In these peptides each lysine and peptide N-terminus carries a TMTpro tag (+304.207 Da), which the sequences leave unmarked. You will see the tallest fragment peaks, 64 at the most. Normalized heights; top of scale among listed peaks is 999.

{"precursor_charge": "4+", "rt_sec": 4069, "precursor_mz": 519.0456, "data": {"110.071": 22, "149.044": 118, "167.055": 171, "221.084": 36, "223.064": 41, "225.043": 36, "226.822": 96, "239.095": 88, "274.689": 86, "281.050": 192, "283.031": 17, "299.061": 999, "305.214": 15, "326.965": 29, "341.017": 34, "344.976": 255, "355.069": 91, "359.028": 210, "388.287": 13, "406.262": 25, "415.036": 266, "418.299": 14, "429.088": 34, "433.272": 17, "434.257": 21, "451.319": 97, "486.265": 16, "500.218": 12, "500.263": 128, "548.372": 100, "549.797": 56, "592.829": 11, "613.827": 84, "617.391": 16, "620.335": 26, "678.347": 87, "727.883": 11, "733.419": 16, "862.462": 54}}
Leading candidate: EWIEHVQEVAPK
Match probability: 0.99
PTMs: only the fixed ones
Calculated mass: 2072.1552 Da
Mass error: -0.9 ppm
Bond coverage: 11 of 11
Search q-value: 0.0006
Order taken from the database: none
Ions assigned:
ion	m/z
imm(H)	110.071
y(2)²⁺	274.689
cleaved tag	305.214
a(1)	406.262
b(1)	434.257
y(1)	451.319
b(5)²⁺	500.263
y(2)	548.372
b(6)²⁺	549.797
b(7)²⁺	613.827
b(2)	620.335
b(8)²⁺	678.347
b(9)²⁺	727.883
b(3)	733.419
b(4)	862.462

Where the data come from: Enzyme used for proteolysis: trypsin. Instrument for these spectra: Orbitrap Fusion Lumos.